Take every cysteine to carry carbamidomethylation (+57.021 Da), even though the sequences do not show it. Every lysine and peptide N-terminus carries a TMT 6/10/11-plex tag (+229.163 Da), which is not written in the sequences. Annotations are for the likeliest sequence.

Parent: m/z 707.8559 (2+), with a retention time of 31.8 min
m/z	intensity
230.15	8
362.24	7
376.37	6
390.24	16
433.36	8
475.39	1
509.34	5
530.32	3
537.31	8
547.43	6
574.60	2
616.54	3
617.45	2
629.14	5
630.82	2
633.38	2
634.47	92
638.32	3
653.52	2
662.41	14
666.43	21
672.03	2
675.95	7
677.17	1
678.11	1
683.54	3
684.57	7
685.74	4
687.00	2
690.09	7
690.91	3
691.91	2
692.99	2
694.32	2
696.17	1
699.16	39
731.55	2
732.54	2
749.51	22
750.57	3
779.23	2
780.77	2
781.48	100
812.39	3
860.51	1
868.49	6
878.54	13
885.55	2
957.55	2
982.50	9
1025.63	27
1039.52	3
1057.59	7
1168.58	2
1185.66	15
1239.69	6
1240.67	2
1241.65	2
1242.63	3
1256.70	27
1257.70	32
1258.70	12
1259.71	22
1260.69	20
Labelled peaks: {"376.37": "y1+", "433.36": "y2+", "547.43": "y3+", "634.47": "y4+", "749.51": "y5+", "878.54": "y6+", "1025.63": "y7+", "390.24": "b1+", "537.31": "b2+", "666.43": "b3+", "781.48": "b4+", "868.49": "b5+", "982.50": "b6+", "1039.52": "b7+", "530.32": "y3-NH3+", "616.54": "y4-H2O+", "731.55": "y5-H2O+", "860.51": "y6-H2O+", "362.24": "a1+", "509.34": "a2+", "638.32": "a3+", "699.16": "precursor-H2O++", "750.57": "y5+ iso1"}
Shortlist: {"CFEDSNGK": "near certain"}
Modifications: only the fixed ones; Theoretical neutral mass: 1413.6964 Da; Explained intensity: 62%; From protein: Kinetochore-associated protein DSN1 homolog (DSN1, Q9H410); Protein positions: 191-198; Neutral mass: 1413.697 Da

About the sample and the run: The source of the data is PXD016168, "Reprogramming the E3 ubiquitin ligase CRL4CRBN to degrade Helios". The sample comes from Homo sapiens. Sample conditions: run type: fraction series; strain: Jurkat; material: cells; health: T-cell acute lymphoblastic leukemia cell line; time: 4 hours; tmt channels: vehicle (DMSO) x3, ALV1 1 µM, ALV2 1 µM; fraction: 13. Digestion: trypsin. Instrument = Orbitrap Fusion Lumos; fragmentation = CID. Expect fragment mass errors of up to 0.5 m/z.